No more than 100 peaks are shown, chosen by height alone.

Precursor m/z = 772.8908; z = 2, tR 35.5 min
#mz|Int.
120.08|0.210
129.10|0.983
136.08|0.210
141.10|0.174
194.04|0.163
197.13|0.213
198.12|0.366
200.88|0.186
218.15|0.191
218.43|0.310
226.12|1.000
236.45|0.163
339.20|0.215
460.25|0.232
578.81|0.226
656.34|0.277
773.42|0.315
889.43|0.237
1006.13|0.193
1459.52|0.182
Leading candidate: PQLM[Oxidation]AVTDNVNQAK
ID confidence: strong, 90%
Mods: oxidation on M4
Cleavages seen: 5 of 13
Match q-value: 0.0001
Measured neutral mass: 1543.767 Da
Cleavage: one end was not made by the enzyme
Order taken from the database: P1-Q2, M4-V6, T7-V10, N11-Q12, A13-K14
Peak labels:
129.10 y1-18
198.12 a2
218.15 y2
226.12 b2
339.20 b3
460.25 y4
656.34 b6
889.43 y8

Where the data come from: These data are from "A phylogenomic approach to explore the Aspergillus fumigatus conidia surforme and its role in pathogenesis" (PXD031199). Sample details: material: conidial surface peptides (trypsin shaving); medium: potato dextrose agar. The proteins underwent trypsin digestion. Which instrument? Q Exactive HF.